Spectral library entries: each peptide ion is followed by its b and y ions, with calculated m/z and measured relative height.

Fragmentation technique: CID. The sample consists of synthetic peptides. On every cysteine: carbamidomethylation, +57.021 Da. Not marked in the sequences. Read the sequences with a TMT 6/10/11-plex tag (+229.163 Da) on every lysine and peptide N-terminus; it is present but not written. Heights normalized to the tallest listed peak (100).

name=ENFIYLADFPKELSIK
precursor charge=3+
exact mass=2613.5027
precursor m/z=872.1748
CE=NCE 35
mz,RelativeIntensity [%],assignment
1534.925,1,y9
1419.898,1,y8
1342.688,7,b9
1272.829,7,y7
1195.620,49,b8
1175.776,3,y6
1128.656,12,y15 2+
1120.124,7,b15 2+
1080.593,7,b7
1071.634,9,y14 2+
1063.582,8,b14 2+
1020.066,9,b13 2+
1009.556,5,b6
998.100,8,y13 2+
963.524,9,b12 2+
941.558,14,y12 2+
899.003,5,b11 2+
896.472,11,b5
860.026,12,y11 2+
818.518,25,y5
803.484,8,y10 2+
767.966,9,y9 2+
733.408,20,b4
710.452,100,y8 2+
689.476,11,y4
636.918,21,y7 2+
620.324,9,b3
588.392,1,y6 2+
576.392,7,y3
489.360,5,y2
473.256,4,b2
376.276,14,y1
359.213,4,b1
END

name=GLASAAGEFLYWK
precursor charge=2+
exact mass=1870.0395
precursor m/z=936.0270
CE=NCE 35
mz,RelativeIntensity [%],assignment
1584.862,7,y12
1495.778,29,b12
1471.778,40,y11
1400.741,57,y10
1313.709,40,y9
1309.699,80,b11
1242.672,73,y8
1171.635,94,y7
1146.636,89,b10
1114.613,19,y6
1033.552,68,b9
985.571,69,y5
886.483,93,b8
838.502,46,y4
757.441,28,b7
725.418,98,y3
700.419,72,b6
657.358,1,y9 2+
629.382,69,b5
562.355,100,y2
558.345,63,b4
557.810,4,y6 2+
471.313,50,b3
400.276,46,b2
376.276,53,y1
287.192,15,b1
END

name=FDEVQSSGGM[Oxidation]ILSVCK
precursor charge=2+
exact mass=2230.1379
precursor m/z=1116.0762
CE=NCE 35
mz,RelativeIntensity [%],assignment
1855.877,12,b15
1854.914,9,y15
1739.887,24,y14
1695.846,10,b14
1610.844,15,y13
1596.778,10,b13
1511.776,27,y12
1509.746,34,b12
1396.662,23,b11
1383.717,37,y11
1296.685,25,y10
1283.578,15,b10
1209.653,29,y9
1152.632,9,y8
1136.542,20,b9
1095.610,6,y7
1079.521,21,b8
1022.499,31,b7
948.575,31,y6
935.467,45,b6
927.961,2,y15 2+
870.447,2,y14 2+
848.435,80,b5
835.491,56,y5
756.392,3,y12 2+
722.407,100,y4
720.377,60,b4
692.362,18,y11 2+
635.375,33,y3
621.308,66,b3
605.330,2,y9 2+
576.820,1,y8 2+
536.306,72,y2
492.266,89,b2
377.239,12,b1
376.276,21,y1
END

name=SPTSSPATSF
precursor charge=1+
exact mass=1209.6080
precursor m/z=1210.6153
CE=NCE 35
mz,RelativeIntensity [%],assignment
1045.536,56,b9
958.504,66,b8
894.420,65,y9
857.457,42,b7
786.419,2,b6
696.320,1,y7
689.367,100,b5
609.288,4,y6
602.335,31,b4
522.256,20,y5
515.303,12,b3
END

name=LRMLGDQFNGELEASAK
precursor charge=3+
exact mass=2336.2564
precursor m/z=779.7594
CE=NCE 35
mz,RelativeIntensity [%],assignment
1490.762,2,b11
1422.743,7,y11
1304.698,2,b9
1190.655,5,b8
1147.616,3,y9
1043.587,5,b7
1033.573,39,y8
998.012,7,y16 2+
981.501,10,b16 2+
976.551,12,y7
945.983,12,b15 2+
919.961,2,y15 2+
915.528,19,b6
902.467,37,b14 2+
866.948,75,b13 2+
854.441,3,y14 2+
847.509,27,y6
802.427,36,b12 2+
800.501,2,b5
797.899,2,y13 2+
769.388,5,y12 2+
745.885,100,b11 2+
743.480,17,b4
734.425,47,y5
711.875,5,y11 2+
681.364,20,b10 2+
630.396,3,b3
605.382,54,y4
595.831,8,b8 2+
574.311,2,y9 2+
534.345,37,y3
522.297,8,b7 2+
499.355,3,b2
488.779,2,y7 2+
458.268,71,b6 2+
447.313,24,y2
400.754,2,b5 2+
376.276,24,y1
372.244,3,b4 2+
343.254,3,b1
END